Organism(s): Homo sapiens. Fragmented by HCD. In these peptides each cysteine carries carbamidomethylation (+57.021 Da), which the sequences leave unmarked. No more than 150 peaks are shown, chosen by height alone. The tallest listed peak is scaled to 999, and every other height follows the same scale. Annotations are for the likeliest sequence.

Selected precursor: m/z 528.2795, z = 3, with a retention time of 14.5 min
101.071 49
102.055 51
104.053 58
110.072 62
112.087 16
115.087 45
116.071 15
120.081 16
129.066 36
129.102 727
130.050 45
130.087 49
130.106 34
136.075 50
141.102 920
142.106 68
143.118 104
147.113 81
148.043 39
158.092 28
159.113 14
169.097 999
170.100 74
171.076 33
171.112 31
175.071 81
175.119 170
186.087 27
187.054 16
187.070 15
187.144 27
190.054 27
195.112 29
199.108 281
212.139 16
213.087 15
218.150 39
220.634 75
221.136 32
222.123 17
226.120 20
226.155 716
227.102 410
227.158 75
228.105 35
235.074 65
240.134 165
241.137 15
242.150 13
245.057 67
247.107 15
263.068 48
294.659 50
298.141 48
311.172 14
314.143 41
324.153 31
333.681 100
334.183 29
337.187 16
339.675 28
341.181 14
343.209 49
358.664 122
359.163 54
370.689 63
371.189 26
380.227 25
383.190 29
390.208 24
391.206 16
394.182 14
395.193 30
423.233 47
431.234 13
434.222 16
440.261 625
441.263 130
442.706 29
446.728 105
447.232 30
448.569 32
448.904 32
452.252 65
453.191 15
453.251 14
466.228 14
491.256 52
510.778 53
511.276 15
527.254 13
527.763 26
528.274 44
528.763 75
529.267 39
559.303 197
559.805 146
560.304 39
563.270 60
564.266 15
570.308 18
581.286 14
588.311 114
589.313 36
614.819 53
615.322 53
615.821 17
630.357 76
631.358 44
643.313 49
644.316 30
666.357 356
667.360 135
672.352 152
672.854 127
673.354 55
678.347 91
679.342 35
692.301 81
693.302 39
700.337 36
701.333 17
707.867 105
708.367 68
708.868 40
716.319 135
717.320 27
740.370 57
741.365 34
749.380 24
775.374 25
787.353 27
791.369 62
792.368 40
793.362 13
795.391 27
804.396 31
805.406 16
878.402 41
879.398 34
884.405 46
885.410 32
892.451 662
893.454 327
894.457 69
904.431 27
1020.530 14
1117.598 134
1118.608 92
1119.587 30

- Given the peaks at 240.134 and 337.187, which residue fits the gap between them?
  Taking the difference yields 97.053, in agreement with proline (P), residue mass 97.053.

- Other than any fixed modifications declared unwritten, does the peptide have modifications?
  No, nothing to report.

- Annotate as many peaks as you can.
  175.119 y1 +R; 343.209 y3 +PA; 440.261 y4 +P; 220.634 y4^2; 666.357 y6 +PE; 333.681 y6^2; 892.451 y8 +PE; 446.728 y8^2; 510.778 y9^2 +K; 1117.598 y10 +P; 559.303 y10^2; 672.352 y12^2 +PE; 448.569 y12^3; 707.867 y13^2 +A; 169.097 b2 +AP; 240.134 b3 +A; 337.187 b4 +P; 466.228 b5 +E; 158.092 y1-NH3; 423.233 y4-NH3; 614.819 y11-H2O^2; 222.123 b3-H2O; 141.102 a2; 212.139 a3; 528.274 p^3; 195.112 int. PP; 199.108 int. PE-CO; 226.155 int. PK; 227.102 int. PE; 298.141 int. APE; 324.153 int. PEP; 395.193 int. PAPE; 452.252 int. PEPK; 678.347 int. PEPKPE; 102.055 immonium E; 112.087 immonium R-NH3; 142.106 a2 iso1; 170.100 b2 iso1; 221.136 y4^2 iso1; 227.158 int. PK iso1; 228.105 int. PE iso1; 241.137 b3 iso1; 334.183 y6^2 iso1; 441.263 y4 iso1; 447.232 y8^2 iso1; 448.904 y12^3 iso1; 511.276 y9^2 iso1; 559.805 y10^2 iso1; 560.304 y10^2 iso2; 615.322 y11-H2O^2 iso1; 615.821 y11-H2O^2 iso2; 667.360 y6 iso1; 672.854 y12^2 iso1; 673.354 y12^2 iso2; 708.367 y13^2 iso1; 708.868 y13^2 iso2; 893.454 y8 iso1; 894.457 y8 iso2; 1118.608 y10 iso1

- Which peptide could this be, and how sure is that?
  APAPEPKPEPEPPAR
Confidence: firm, 99%